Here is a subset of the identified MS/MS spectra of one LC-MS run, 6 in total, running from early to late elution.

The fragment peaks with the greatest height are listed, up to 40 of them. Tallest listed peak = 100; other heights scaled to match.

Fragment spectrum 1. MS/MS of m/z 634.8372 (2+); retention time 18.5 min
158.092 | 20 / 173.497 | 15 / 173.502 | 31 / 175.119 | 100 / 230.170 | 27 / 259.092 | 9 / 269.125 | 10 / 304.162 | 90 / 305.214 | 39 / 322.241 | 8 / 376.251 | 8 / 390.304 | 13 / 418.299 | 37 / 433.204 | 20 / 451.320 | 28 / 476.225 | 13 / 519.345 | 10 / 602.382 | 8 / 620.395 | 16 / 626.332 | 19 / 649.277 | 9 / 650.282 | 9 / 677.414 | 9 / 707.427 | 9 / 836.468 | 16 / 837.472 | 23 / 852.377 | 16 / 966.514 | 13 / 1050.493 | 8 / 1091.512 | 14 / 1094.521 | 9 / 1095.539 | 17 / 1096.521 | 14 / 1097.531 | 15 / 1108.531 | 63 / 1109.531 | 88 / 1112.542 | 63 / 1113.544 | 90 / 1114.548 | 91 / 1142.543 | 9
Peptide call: [TMTpro]-LTTSEEER
Probability: 99%
Other possibilities: -
Modified residues: a TMTpro tag on the N-terminus
Mass error: +1.4 ppm
Cleavages seen: 7 of 7
Measured neutral mass: 1267.660 Da
Residues the ladder does not order: none
Annotated peaks: 158.092 = y_1-NH3, 175.119 = y_1, 304.162 = y_2, 305.214 = tag ion, 390.304 = a_1, 418.299 = b_1, 433.204 = y_3, 519.345 = b_2, 602.382 = b_3-H2O, 620.395 = b_3, 649.277 = y_5, 707.427 = b_4, 836.468 = b_5

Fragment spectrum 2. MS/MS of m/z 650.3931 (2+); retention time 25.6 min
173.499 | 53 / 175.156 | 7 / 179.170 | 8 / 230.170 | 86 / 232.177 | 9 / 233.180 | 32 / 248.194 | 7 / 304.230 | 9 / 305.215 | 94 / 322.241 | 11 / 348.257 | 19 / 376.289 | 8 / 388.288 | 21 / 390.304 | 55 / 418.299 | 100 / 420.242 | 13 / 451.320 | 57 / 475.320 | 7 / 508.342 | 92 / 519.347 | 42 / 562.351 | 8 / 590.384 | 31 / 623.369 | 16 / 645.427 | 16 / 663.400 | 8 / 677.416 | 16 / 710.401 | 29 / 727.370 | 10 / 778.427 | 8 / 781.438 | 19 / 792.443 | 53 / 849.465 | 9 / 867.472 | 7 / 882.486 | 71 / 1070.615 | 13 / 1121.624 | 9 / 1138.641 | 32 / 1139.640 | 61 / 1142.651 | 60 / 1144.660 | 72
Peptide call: [TMTpro]-ITASDGK[TMTpro]
Probability: 99%
Other possibilities: -
Modified residues: a TMTpro tag on the N-terminus and a TMTpro tag on K7
Mass error: +1.9 ppm
Cleavages seen: 6 of 6
Measured neutral mass: 1298.772 Da
Residues the ladder does not order: none
Annotated peaks: 305.215 = tag ion, 390.304 = a_1, 418.299 = b_1, 451.320 = y_1, 508.342 = y_2, 519.347 = b_2, 590.384 = b_3, 623.369 = y_3, 677.416 = b_4, 710.401 = y_4, 781.438 = y_5, 792.443 = b_5, 849.465 = b_6, 882.486 = y_6

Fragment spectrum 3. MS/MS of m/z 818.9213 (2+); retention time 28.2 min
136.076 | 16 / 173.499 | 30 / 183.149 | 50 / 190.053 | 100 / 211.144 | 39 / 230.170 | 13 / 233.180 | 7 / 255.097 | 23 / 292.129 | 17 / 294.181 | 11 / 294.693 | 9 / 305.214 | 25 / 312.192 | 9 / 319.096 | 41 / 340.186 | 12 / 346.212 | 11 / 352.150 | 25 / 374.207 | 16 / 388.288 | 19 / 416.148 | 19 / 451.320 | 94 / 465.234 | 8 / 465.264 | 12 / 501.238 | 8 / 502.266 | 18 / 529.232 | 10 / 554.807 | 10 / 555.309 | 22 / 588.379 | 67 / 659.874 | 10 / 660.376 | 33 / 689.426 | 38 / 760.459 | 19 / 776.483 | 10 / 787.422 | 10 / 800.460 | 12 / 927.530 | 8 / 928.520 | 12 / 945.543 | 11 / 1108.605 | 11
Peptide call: [Acetyl]-M[Oxidation]EPLYQQTHK[TMTpro]
Probability: 99%
Other possibilities: -
Modified residues: acetylation on the N-terminus, oxidation on M1 and a TMTpro tag on K10
Mass error: +1.8 ppm
Cleavages seen: 8 of 9
Measured neutral mass: 1635.828 Da
Residues the ladder does not order: none
Annotated peaks: 136.076 = imm(Y), 183.149 = int. PL-CO, 190.053 = b_1, 211.144 = int. PL, 255.097 = b_2-CH4SO, 292.129 = int. YQ, 305.214 = tag ion, 319.096 = b_2, 340.186 = int. EPL, 352.150 = b_3-CH4SO, 374.207 = int. PLY, 416.148 = b_3, 451.320 = y_1, 465.234 = b_4-CH4SO, 501.238 = a_4, 502.266 = int. PLYQ, 529.232 = b_4, 554.807 = y_6²⁺, 588.379 = y_2, 659.874 = y_8²⁺, 689.426 = y_3, 800.460 = y_4-NH3, 927.530 = y_5-H2O, 928.520 = y_5-NH3, 945.543 = y_5, 1108.605 = y_6

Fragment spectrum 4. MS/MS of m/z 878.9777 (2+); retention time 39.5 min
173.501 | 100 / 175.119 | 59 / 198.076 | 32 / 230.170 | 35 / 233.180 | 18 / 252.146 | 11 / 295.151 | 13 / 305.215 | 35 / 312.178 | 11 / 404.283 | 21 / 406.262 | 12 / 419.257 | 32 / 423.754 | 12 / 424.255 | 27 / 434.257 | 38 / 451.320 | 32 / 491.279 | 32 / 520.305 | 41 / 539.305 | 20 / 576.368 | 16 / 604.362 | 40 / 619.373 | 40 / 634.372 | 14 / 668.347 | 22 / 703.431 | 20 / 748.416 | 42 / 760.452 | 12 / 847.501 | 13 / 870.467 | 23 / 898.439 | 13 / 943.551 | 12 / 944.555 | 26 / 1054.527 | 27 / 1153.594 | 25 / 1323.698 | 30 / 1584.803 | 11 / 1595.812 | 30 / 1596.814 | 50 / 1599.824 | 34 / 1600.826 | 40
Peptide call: [TMTpro]-EGIVGVTEEQVHR
Probability: 99%
Other possibilities: -
Modified residues: a TMTpro tag on the N-terminus
Mass error: -1.8 ppm
Cleavages seen: 10 of 12
Measured neutral mass: 1755.941 Da
Residues the ladder does not order: T7-E8, Q10-V11
Annotated peaks: 175.119 = y_1, 295.151 = y_2-NH3, 305.215 = tag ion, 312.178 = y_2, 406.262 = a_1, 434.257 = b_1, 491.279 = b_2, 539.305 = y_4, 576.368 = a_3, 604.362 = b_3, 668.347 = y_5, 703.431 = b_4, 760.452 = b_5, 870.467 = precursor-NH3²⁺, 898.439 = y_7, 1054.527 = y_9, 1153.594 = y_10, 1323.698 = y_12

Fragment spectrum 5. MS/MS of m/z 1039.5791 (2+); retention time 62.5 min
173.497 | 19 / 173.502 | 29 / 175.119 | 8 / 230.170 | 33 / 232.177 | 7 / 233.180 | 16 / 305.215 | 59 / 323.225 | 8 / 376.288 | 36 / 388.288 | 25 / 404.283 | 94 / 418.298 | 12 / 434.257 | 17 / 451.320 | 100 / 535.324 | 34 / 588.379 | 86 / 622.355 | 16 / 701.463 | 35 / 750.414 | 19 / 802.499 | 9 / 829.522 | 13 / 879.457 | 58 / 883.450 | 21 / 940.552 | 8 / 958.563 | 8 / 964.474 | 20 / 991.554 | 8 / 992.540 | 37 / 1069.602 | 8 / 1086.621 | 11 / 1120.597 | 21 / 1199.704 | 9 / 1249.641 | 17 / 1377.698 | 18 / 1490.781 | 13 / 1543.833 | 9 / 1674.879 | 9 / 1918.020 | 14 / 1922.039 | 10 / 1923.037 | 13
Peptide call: [TMTpro]-VMSQEIQEQLHK[TMTpro]
Probability: 99%
Other possibilities: -
Modified residues: a TMTpro tag on the N-terminus and a TMTpro tag on K12
Mass error: -2.4 ppm
Cleavages seen: 11 of 11
Measured neutral mass: 2077.144 Da
Residues the ladder does not order: none
Annotated peaks: 305.215 = tag ion, 376.288 = a_1, 404.283 = b_1, 451.320 = y_1, 535.324 = b_2, 588.379 = y_2, 622.355 = b_3, 701.463 = y_3, 750.414 = b_4, 829.522 = y_4, 879.457 = b_5, 940.552 = y_5-H2O, 958.563 = y_5, 992.540 = b_6, 1069.602 = y_6-NH3, 1086.621 = y_6, 1120.597 = b_7, 1199.704 = y_7, 1249.641 = b_8, 1377.698 = b_9, 1490.781 = b_10, 1543.833 = y_10, 1674.879 = y_11

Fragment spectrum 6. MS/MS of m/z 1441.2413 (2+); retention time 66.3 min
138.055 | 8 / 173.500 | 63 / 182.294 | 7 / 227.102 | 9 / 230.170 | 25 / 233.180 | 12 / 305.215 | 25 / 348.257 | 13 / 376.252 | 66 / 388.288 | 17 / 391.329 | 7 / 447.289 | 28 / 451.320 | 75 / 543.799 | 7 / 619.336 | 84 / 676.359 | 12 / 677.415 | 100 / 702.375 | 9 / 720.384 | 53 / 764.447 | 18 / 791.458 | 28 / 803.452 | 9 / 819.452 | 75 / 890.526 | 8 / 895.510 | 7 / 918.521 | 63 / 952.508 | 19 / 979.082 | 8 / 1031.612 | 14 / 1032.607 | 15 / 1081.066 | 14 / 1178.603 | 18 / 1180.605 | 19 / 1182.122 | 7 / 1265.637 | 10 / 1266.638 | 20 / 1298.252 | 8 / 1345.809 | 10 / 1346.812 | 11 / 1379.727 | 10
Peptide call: [TMTpro]-AAGDTVVIENNDISPEMGSPEK[TMTpro]
Probability: 99%
Other possibilities: -
Modified residues: a TMTpro tag on the N-terminus and a TMTpro tag on K22
Mass error: +0.3 ppm
Cleavages seen: 13 of 21
Measured neutral mass: 2880.468 Da
Residues the ladder does not order: G3-D4, E9-I13, P15-E16, M17-G18, P20-E21
Annotated peaks: 227.102 = int. PE, 305.215 = tag ion, 348.257 = a_1, 376.252 = b_1, 447.289 = b_2, 451.320 = y_1, 619.336 = b_4, 677.415 = y_3, 702.375 = b_5-H2O, 720.384 = b_5, 764.447 = y_4, 791.458 = a_6, 803.452 = y_5-H2O, 819.452 = b_6, 890.526 = a_7, 918.521 = b_7, 952.508 = y_6, 1031.612 = b_8, 1032.607 = b_8 13C, 1178.603 = y_8, 1265.637 = y_9

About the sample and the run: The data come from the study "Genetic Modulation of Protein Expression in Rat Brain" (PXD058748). Origin (species): Rattus norvegicus. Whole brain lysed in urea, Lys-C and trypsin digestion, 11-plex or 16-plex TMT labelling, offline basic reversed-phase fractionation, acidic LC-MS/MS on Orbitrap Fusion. Sample conditions: material: whole brain. Peptides were generated by digestion with trypsin. The spectra come from Orbitrap Fusion, and fragmentation was by HCD.